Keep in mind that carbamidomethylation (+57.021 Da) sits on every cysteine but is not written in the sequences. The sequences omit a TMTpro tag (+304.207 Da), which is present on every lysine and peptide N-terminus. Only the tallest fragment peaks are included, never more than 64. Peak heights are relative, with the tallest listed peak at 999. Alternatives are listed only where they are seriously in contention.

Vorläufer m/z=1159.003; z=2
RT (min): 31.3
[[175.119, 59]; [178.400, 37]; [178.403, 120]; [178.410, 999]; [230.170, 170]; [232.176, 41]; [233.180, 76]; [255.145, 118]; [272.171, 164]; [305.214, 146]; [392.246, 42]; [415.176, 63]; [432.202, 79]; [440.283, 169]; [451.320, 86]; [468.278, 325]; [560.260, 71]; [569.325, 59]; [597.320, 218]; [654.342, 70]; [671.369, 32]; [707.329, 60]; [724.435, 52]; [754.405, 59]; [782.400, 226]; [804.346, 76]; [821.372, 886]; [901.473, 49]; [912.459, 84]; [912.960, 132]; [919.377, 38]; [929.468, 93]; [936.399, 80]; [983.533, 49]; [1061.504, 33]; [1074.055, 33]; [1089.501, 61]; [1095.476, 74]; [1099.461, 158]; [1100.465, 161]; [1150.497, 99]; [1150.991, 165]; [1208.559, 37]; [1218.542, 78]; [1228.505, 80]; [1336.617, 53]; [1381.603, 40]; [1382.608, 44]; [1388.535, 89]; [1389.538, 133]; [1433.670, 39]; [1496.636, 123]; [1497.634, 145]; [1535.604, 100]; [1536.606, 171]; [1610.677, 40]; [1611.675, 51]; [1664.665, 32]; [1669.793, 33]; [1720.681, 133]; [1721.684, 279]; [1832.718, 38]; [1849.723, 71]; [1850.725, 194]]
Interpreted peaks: 175.119 (y1 +R), 272.171 (y2 +P), 432.202 (y3 +C), 560.260 (y4 +Q), 707.329 (y5 +F), 821.372 (y6 +N), 936.399 (y7 +D), 1099.461 (y8 +Y), 1228.505 (y9 +E), 1388.535 (y10 +C), 1535.604 (y11 +F), 1720.681 (y13 +GQ), 1849.723 (y14 +E), 468.278 (b1 +Y), 597.320 (b2 +E), 654.342 (b3 +G), 782.400 (b4 +Q), 929.468 (b5 +F), 1089.501 (b6 +C), 1218.542 (b7 +E), 1381.603 (b8 +Y), 1496.636 (b9 +D), 1610.677 (b10 +N), 255.145 (y2-NH3), 415.176 (y3-NH3), 804.346 (y6-NH3), 919.377 (y7-NH3), 440.283 (a1), 569.325 (a2), 754.405 (a4), 901.473 (a5), 1061.504 (a6), 1150.497 (precursor-NH3++), 305.214 (cleaved tag), 1100.465 (y8 M+1), 1150.991 (precursor-NH3++ M+1), 1382.608 (b8 M+1), 1389.538 (y10 M+1), 1497.634 (b9 M+1), 1536.606 (y11 M+1), 1611.675 (b10 M+1)
Assignment: YEGQFCEYDNFQCPR
Confidence: 99%
Monoisotopic mass: 2315.9900 Da
Explained intensity: 65%
Backbone bonds with an ion: 14 of 14
Organism: Homo sapiens

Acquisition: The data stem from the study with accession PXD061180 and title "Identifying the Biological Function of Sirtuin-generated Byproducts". The analysed material came from Homo sapiens. Recorded for this sample: strain: HCT116; material: cell lysate; extract: soluble fraction after 48-58 °C heat gradient; multiplexed treatments: water control, O-acetyl-ADP-ribose, ADP-ribose, nicotinamide, NAD, AMP (1 mM each). The sample was digested using trypsin. MS/MS on Orbitrap Fusion Lumos, fragmentation by HCD.